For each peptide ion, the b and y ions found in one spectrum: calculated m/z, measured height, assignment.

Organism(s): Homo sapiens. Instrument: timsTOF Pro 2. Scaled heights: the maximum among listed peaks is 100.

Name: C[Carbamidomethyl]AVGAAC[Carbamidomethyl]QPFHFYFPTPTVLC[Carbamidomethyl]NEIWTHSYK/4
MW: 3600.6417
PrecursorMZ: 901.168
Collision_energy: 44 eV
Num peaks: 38
199.108 23 y3 2+
232.075 20 b2
310.176 31 y2
331.143 51 b3
388.165 24 b4
397.208 53 y3
411.201 50 y6 2+
459.202 45 b5
467.743 26 y7 2+
530.239 19 b6
534.267 67 y4
600.258 41 b11 2+
635.315 21 y5
669.301 17 y10 2+
673.792 30 b12 2+
690.270 24 b7
725.843 28 y11 2+
755.324 23 b13 2+
775.377 17 y12 2+
818.328 21 b8
821.394 78 y6
825.901 28 y13 2+
828.858 100 b14 2+
874.427 90 y14 2+
927.908 31 b16 2+
934.478 38 y7
973.477 44 y16 2+
1047.012 43 y17 2+
1062.450 14 b10
1063.521 20 y8
1076.493 27 b19 2+
1177.564 19 y9
1199.508 13 b11
1270.607 17 y20 2+
1337.594 19 y10
1346.577 19 b12
1450.678 6 y11
1549.747 23 y12

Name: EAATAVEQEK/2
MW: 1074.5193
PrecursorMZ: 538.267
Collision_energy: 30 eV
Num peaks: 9
404.214 31 y3
444.209 25 b5
533.257 41 y4
543.277 22 b6
632.325 75 y5
703.362 100 y6
804.410 53 y7
875.447 38 y8
946.484 26 y9

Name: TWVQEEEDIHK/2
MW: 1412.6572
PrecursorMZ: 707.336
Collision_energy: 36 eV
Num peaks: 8
288.134 63 b2
387.203 81 b3
397.256 100 y3
641.325 81 y5
770.368 61 y6
773.346 60 b6
899.411 52 y7
1027.469 23 y8

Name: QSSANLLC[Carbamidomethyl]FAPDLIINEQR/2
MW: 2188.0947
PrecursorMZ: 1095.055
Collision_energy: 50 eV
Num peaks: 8
601.294 64 b6
659.347 94 y5
714.378 90 b7
874.409 84 b8
1092.514 100 b10
1097.595 74 y9
1168.632 37 y10
1475.731 60 y12

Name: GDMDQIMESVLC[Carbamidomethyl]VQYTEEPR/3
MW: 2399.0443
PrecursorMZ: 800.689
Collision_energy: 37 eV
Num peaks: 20
272.172 51 y2
304.096 46 b3
401.214 52 y3
419.123 54 b4
511.251 100 y8 2+
530.257 40 y4
547.182 45 b5
631.305 78 y5
647.808 75 y10 2+
660.266 29 b6
794.368 53 y6
805.380 32 y13 2+
920.349 36 b8
922.427 79 y7
1007.381 21 b9
1021.495 35 y8
1106.449 36 b10
1181.526 39 y9
1219.533 26 b11
1294.610 24 y10

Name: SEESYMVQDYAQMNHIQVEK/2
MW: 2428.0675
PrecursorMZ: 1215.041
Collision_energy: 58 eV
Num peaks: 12
433.157 39 b4
503.282 100 y4
616.366 55 y5
727.260 58 b6
753.425 44 y6
826.329 52 b7
867.468 42 y7
1069.414 30 b9
1126.567 74 y9
1197.604 67 y10
1360.668 31 y11
1475.695 38 y12

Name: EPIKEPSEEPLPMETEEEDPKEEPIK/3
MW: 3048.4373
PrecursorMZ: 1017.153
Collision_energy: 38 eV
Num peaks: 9
468.282 40 b4
597.324 34 b5
840.483 34 y7
854.411 100 b15 2+
900.914 29 y15 2+
955.509 11 y8
1227.067 82 y21 2+
1249.631 42 b11
1291.589 38 y22 2+

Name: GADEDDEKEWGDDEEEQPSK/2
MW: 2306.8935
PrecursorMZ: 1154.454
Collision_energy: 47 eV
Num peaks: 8
331.198 81 y3
717.341 89 y6
732.232 55 b7
860.327 73 b8
961.411 75 y8
989.369 61 b9
1133.459 73 y10
1175.449 100 b10

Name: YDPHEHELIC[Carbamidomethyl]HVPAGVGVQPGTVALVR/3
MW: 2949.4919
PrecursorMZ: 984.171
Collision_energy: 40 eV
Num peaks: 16
513.209 86 b4
626.872 68 y13 2+
710.917 81 y15 2+
715.446 58 y7
716.309 83 b11 2+
765.843 100 b12 2+
812.499 55 y8
849.888 84 b14 2+
908.353 67 b7
927.933 95 b16 2+
940.557 42 y9
1005.978 66 b18 2+
1021.437 68 b8
1070.007 82 b19 2+
1336.708 85 y25 2+
1420.827 35 y15

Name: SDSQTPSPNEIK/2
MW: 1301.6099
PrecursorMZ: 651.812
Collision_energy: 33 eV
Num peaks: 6
519.205 59 b5
600.335 100 y5
687.367 33 y6
784.420 36 y7
885.468 56 y8
1100.558 60 y10

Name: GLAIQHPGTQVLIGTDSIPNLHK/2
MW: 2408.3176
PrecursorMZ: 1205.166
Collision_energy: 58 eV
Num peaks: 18
242.150 52 b3
284.172 44 y2
397.256 38 y3
483.293 68 b5
511.299 40 y4
608.352 70 y5
620.352 100 b6
717.404 55 b7
808.468 61 y7
875.473 24 b9
923.495 33 y8
1003.532 17 b10
1081.564 41 y10
1102.600 26 b11
1215.684 24 b12
1307.732 21 y12
1406.800 18 y13
1688.897 26 b17

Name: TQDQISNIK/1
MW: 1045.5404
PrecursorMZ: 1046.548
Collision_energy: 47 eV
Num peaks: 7
374.240 81 y3
473.199 97 b4
574.356 82 y5
586.283 99 b5
787.358 58 b7
817.441 85 y7
900.442 100 b8

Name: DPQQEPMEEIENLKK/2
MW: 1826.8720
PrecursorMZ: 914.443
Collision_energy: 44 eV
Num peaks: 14
341.146 48 b3
469.204 88 b4
502.335 50 y4
598.247 100 b5
631.377 32 y5
826.340 65 b7
873.504 67 y7
955.383 71 b8
1002.547 48 y8
1084.425 42 b9
1133.587 16 y9
1230.640 25 y10
1359.682 32 y11
1487.741 52 y12

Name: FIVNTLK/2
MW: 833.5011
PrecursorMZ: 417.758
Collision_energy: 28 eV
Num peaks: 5
260.197 26 y2
361.245 41 y3
475.287 90 y4
574.356 100 y5
687.440 62 y6